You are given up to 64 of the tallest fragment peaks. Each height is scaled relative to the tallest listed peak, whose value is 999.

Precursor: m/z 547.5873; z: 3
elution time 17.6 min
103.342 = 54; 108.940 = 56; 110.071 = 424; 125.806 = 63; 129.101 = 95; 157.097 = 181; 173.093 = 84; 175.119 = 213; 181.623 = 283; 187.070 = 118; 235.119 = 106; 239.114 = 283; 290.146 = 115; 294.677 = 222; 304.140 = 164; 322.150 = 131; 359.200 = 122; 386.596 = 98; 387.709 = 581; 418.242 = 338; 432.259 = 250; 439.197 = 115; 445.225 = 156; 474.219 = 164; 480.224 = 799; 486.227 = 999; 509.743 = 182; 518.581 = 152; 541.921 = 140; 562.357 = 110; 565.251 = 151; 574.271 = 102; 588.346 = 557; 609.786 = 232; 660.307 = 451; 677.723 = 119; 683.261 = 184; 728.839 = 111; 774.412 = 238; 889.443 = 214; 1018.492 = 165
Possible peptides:
  SPHTAEEDGEGLKDR [0.99]
Chemical formula: C66H105N21O28 | Explained intensity: 74% | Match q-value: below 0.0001 | Measured neutral mass: 1639.740 Da | Order not shown by the fragments: G11-L12
Annotated peaks:
110.07,imm H
157.10,a2
173.09,int(TA)
175.12,y1
187.07,int(GE)
235.12,int(PH)
239.11,int(HT)
290.15,y2
294.68,y5^2
304.14,b3-H2O
322.15,b3
359.20,y6^2
387.71,y7^2
418.24,y3
439.20,int(HTAE)
445.23,y8^2
486.23,y13^3
509.74,y9^2
518.58,y14^3
541.92,precursor-NH3^3
574.27,y10^2
588.35,y5
609.79,y11^2
660.31,y12^2
728.84,y13^2
774.41,y7
889.44,y8
1018.49,y9

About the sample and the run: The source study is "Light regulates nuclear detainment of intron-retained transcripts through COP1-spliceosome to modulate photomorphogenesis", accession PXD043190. Organism: Arabidopsis thaliana. Sample details: genotype: DCS2 overexpression (YFP tag); treatment: immunoprecipitation bait DCS2 (YFP tag). Digestion enzyme: trypsin. Measured on Orbitrap Fusion (HCD).